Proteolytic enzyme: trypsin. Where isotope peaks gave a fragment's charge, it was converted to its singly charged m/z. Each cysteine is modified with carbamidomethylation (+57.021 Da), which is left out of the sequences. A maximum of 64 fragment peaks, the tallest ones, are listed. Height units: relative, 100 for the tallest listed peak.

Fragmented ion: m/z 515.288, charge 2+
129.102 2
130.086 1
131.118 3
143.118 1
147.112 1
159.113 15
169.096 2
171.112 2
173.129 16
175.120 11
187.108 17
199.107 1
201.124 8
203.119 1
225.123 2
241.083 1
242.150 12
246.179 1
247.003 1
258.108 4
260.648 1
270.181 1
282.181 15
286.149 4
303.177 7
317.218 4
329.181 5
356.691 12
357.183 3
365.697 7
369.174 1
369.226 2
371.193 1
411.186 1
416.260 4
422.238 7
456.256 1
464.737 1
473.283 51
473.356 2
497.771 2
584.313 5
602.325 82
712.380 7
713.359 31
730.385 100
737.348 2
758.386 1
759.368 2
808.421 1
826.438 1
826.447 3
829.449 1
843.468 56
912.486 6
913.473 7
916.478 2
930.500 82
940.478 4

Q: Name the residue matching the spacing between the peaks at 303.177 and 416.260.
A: Gap 113.083: leucine or isoleucine (L/I), residue mass 113.084.

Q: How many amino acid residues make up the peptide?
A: 9 residues in total.

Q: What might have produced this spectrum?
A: VSLQEGLQR [99%]

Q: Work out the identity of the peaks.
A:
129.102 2 ?
130.086 1 ?
131.118 3 ?
143.118 1 internal-GL-CO
147.112 1 ?
159.113 15 a2
169.096 2 b2-H2O
171.112 2 internal-GL
173.129 16 internal-SL-CO
175.120 11 y1
187.108 17 b2
199.107 1 ?
201.124 8 internal-SL
203.119 1 ?
225.123 2 ?
241.083 1 ?
242.150 12 internal-LQ
246.179 1 ?
247.003 1 ?
258.108 4 internal-QE
260.648 1 ?
270.181 1 ?
282.181 15 b3-H2O
286.149 4 y2-NH3
303.177 7 y2
317.218 4 ?
329.181 5 internal-SLQ
356.691 12 y6-H2O^2
357.183 3 y6-NH3^2
365.697 7 y6^2
369.174 1 ?
369.226 2 ?
371.193 1 internal-LQE
411.186 1 ?
416.260 4 y3
422.238 7 y7^2
456.256 1 y4-NH3
464.737 1 ?
473.283 51 y4
473.356 2 ?
497.771 2 ?
584.313 5 y5-H2O
602.325 82 y5
712.380 7 y6-H2O
713.359 31 y6-NH3
730.385 100 y6
737.348 2 ?
758.386 1 ?
759.368 2 ?
808.421 1 ?
826.438 1 y7-NH3
826.447 3 ?
829.449 1 ?
843.468 56 y7
912.486 6 y8-H2O
913.473 7 y8-NH3
916.478 2 ?
930.500 82 y8
940.478 4 ?

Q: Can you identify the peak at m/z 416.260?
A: The peak at m/z 416.260 comes from y3, that is, the last 3 residues (LQR), charge 1+.

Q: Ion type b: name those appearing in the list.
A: b2.

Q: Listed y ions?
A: y1, y2, y3, y4, y5, y6, y7 and y8.